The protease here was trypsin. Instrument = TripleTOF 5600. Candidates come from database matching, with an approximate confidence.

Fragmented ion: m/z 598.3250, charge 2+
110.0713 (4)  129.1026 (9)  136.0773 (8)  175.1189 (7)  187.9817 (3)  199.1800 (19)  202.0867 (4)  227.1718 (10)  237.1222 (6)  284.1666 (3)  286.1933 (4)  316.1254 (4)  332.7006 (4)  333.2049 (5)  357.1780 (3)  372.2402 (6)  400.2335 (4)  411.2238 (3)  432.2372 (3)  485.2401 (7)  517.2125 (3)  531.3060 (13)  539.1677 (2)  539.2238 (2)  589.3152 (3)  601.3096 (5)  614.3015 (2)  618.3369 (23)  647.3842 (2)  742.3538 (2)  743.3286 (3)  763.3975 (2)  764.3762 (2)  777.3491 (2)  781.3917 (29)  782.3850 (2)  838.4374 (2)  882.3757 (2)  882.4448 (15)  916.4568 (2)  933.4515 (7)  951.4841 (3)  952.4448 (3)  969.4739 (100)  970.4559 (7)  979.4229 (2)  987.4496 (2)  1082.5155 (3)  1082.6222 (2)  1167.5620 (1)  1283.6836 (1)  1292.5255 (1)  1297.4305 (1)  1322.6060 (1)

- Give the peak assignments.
  y1 (175.12), y5 (531.31), y6 (618.34), y7 (781.39), y8 (882.44), y9 (969.47), y9(2+) (485.24), b2 (227.17), y3-17 (400.23), y6-17 (601.31), y7-18 (763.40), y7-17 (764.38), y9-17 (952.44), a2 (199.18), parent-18(2+) (589.32), SGGN internal (316.13), imm(Y) (136.08)

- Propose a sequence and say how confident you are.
  IISTYSGGNKR, almost certain

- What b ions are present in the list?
  b2.

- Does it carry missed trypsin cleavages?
  The chain stayed uncut after K10, which makes 1.